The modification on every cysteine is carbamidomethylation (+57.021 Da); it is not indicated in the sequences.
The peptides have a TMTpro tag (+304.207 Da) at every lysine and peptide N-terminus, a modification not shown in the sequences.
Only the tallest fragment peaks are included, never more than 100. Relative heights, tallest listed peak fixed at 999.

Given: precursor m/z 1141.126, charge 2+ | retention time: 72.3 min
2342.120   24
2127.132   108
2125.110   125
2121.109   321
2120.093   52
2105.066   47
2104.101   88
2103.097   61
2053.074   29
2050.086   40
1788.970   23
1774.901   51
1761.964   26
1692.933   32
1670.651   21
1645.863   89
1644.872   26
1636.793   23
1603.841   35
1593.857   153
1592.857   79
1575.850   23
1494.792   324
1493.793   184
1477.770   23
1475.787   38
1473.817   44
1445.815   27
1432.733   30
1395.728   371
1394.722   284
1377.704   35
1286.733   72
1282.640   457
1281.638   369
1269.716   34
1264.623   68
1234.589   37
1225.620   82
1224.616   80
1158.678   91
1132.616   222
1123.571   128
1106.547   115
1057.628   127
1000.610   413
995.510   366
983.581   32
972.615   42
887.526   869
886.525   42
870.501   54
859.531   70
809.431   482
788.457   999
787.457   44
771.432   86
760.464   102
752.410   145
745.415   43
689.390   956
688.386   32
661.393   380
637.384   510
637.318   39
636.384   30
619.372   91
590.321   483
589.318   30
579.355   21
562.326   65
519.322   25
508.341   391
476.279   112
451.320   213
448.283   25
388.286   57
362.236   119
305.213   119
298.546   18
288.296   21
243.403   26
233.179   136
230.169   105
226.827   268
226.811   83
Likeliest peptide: GNNVVVLGTQWGDEGK - 0.99
Backbone bonds with an ion: 15 of 15
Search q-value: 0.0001
Neutral mass: 2280.237 Da
Residues the ladder does not order: none
Peak annotations: y1 (451.320); y2 (508.341); y3 (637.384); y4 (752.410); y5 (809.431); y6 (995.510); y7 (1123.571); y8 (1224.616); y9 (1281.638); y10 (1394.722); y11 (1493.793); y12 (1592.857); b1 (362.236); b2 (476.279); b3 (590.321); b4 (689.390); b5 (788.457); b6 (887.526); b7 (1000.610); b8 (1057.628); b9 (1158.678); b10 (1286.733); b13 (1644.872); y3-H2O (619.372); y7-NH3 (1106.547); y10-NH3 (1377.704); y11-H2O (1475.787); b5-NH3 (771.432); b6-NH3 (870.501); b7-NH3 (983.581); b10-NH3 (1269.716); a2 (448.283); a3 (562.326); a4 (661.393); a5 (760.464); a6 (859.531); a7 (972.615); precursor-NH3++ (1132.616); intact tag (305.213); y8 13C (1225.620); y9 13C (1282.640); y10 13C (1395.728); y11 13C (1494.792)

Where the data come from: Enzymatic digestion was performed using trypsin. For these measurements the instrument was Orbitrap Fusion Lumos.